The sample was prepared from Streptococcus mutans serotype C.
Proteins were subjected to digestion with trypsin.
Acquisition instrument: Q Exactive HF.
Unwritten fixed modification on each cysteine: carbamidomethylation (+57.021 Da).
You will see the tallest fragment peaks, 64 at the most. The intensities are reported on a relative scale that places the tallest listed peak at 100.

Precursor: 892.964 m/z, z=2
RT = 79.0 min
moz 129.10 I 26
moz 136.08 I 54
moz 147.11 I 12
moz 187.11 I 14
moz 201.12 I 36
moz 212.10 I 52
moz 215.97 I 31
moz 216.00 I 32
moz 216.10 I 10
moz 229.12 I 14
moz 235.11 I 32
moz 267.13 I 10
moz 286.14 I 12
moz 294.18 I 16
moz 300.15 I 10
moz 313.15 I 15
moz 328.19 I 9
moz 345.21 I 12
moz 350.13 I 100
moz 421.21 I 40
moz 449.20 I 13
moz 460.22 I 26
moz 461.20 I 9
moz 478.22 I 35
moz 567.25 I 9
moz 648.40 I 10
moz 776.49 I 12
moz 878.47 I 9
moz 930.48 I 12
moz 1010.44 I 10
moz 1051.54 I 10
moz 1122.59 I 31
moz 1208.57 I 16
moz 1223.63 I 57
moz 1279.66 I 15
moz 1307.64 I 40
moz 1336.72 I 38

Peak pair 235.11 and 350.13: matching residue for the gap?
It works out to 115.02, which fits aspartate (D) (residue mass 115.03).

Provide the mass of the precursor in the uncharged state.
1783.913 Da, from (m/z − 1.00728) × 2.

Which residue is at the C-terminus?
Lysine, symbol K.

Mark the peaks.
ion	m/z
y1	147.11
y2	294.18
y5	648.40
y6	776.49
y8	1051.54
y9	1122.59
y10	1223.63
y11	1336.72
b2	235.11
b3	350.13
b4	449.20
y1-H2O	129.10
a4	421.21
ADV internal	286.14
DVL internal	328.19
imm. Y	136.08

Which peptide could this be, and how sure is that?
YADVLTACDKIQLFK
Match confidence: 99%

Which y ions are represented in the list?
y1, y2, y5, y6, y8, y9, y10 and y11.

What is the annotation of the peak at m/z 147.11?
The identity of the m/z 147.11 peak is y1: the last residue (K), charge 1+.